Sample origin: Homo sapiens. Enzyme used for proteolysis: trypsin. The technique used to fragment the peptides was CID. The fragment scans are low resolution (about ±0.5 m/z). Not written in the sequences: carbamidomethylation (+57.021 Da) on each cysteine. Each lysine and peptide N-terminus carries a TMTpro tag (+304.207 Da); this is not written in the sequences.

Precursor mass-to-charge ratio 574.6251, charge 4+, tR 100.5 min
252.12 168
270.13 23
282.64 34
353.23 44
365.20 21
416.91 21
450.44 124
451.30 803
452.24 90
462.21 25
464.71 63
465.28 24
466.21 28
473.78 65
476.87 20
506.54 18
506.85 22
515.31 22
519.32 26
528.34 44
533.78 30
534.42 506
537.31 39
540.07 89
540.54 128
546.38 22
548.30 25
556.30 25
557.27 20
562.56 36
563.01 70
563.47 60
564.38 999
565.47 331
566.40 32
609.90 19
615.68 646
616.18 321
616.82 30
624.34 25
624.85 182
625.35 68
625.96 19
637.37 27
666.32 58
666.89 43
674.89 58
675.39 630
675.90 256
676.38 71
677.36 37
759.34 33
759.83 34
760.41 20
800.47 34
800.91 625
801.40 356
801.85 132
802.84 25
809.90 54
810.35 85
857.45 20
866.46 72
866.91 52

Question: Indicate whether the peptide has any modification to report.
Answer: No, none to report.

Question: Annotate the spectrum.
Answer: y1 at 451.30 | y1 M+1 at 452.24 | y2 at 564.38 | y2 M+1 at 565.47 | b6^2 at 624.85 | b7^2 at 675.39 | b10^2 at 810.35

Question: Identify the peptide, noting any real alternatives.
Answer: AKDLIVTPATILK
How sure: 0.99

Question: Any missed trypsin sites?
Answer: Count: 1. Location: after K2.

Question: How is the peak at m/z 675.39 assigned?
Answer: The m/z 675.39 peak is b7^2, meaning the first 7 residues (AKDLIVT), charge 2+.

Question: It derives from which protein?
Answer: Branched-chain-amino-acid aminotransferase, cytosolic (BCAT1, P54687), residues 27 to 39.

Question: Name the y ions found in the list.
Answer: y1 and y2.